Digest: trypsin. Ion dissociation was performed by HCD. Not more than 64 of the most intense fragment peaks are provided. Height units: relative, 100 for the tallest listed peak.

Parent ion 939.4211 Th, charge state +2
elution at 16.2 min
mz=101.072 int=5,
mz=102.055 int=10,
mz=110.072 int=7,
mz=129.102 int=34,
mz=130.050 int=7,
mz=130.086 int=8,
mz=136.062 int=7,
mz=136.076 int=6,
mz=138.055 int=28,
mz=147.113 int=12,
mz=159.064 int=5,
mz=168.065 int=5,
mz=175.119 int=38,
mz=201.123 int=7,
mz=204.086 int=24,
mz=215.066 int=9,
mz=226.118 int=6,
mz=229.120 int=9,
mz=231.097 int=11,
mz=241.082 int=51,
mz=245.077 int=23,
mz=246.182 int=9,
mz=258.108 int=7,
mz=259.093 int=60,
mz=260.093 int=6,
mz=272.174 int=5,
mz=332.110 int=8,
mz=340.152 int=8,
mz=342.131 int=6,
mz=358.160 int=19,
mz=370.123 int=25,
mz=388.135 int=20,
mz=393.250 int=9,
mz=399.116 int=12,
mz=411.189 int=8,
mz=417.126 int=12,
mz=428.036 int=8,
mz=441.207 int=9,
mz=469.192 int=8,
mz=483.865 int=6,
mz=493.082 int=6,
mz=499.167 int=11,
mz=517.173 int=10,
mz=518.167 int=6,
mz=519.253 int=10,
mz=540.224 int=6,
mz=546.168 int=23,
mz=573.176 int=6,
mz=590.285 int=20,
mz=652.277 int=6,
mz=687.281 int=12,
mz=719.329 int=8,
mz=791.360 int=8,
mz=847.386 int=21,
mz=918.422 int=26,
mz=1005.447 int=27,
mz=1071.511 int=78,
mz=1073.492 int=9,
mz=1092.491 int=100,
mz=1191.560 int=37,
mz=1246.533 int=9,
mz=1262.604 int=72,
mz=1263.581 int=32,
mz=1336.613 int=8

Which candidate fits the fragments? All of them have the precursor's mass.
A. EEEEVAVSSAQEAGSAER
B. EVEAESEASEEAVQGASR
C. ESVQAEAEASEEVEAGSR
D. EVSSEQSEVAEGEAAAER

Choose A, EEEEVAVSSAQEAGSAER. Matching the b and y ions to the spectrum gives 14 for A, 3 for B, 2 for C and 2 for D.

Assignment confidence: 99%
Interpreted peaks: {"y11": 1092.491, "y13": 1262.604, "b2": 259.093, "b2-H2O": 241.082, "y1": 175.119, "y12": 1191.560, "y10": 1005.447, "y9": 918.422, "b3-H2O": 370.123, "y8": 847.386, "y6": 590.285, "b3": 388.135, "internal EEV": 358.160, "b6": 687.281, "a2": 231.097, "b4-H2O": 499.167, "b4": 517.173, "a1": 102.055, "y5": 519.253, "internal EV": 229.120, "internal EEV-H2O": 340.152, "y7": 719.329, "internal EV-CO": 201.123, "internal QE": 258.108, "imm Q": 101.072}